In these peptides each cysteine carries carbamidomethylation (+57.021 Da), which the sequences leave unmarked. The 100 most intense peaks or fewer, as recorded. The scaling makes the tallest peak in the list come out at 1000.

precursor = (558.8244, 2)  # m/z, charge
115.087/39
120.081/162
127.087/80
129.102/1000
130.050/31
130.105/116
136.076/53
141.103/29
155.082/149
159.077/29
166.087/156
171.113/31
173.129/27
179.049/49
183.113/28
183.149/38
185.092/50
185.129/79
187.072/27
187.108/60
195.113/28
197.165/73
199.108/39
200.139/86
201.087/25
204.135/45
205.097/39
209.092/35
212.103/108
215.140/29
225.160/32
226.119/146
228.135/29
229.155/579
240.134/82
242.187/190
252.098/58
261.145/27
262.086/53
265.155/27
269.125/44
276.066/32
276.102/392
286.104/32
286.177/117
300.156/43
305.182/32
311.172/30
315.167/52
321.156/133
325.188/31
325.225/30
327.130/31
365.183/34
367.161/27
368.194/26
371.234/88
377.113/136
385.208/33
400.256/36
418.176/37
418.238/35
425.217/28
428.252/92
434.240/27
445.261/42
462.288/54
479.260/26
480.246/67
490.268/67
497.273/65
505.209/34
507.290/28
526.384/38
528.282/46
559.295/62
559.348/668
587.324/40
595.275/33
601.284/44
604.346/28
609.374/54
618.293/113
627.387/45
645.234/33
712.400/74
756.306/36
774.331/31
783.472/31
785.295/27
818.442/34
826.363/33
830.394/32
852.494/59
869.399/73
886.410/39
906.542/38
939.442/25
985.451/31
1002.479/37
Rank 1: KLEKQPQVF
Estimated probability: 75%
Lower-ranked matches: another sequence or form (confidence 25%)
Ion assignments:
  242.187 b2
  120.081 imm F
  166.087 y1
  371.234 b3
  490.268 y4
  852.494 b7
  609.374 b5-H2O
  627.387 b5
  418.238 b7-NH3++
  225.160 b2-NH3
  265.155 y2

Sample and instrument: organism=Caenorhabditis elegans. Conditions of this sample: strain: syp-4::ha(ie29); gfp::cosa-1(meIs8); genotype: HA-tagged SYP-4, GFP-tagged COSA-1; material: meiotic nuclei from germline; time: young adult (48 hours after L1); medium: peptone-enriched nematode growth medium with E. coli OP50; treatment: bait: anti-HA antibody (SYP-4::HA); extract: anti-HA immunoprecipitation, in-gel digestion. Proteolysis: chymotrypsin.